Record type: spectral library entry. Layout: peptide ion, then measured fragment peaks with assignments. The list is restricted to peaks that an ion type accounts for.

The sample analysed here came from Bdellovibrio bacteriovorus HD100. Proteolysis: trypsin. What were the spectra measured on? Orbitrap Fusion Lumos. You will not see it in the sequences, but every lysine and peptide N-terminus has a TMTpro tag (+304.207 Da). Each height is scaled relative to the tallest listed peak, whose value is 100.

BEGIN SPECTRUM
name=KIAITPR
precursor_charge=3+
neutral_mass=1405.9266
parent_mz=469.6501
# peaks
461.321;100 b3(2+)
517.863;73 b4(2+)
255.145;64 y2-NH3
425.803;61 b2(2+)
670.422;50 y6
272.170;45 y2
305.213;44 cleaved tag
369.261;32 b1(2+)
373.219;28 y3
568.384;27 b5(2+)
557.339;26 y5
END SPECTRUM
Reliability: 98%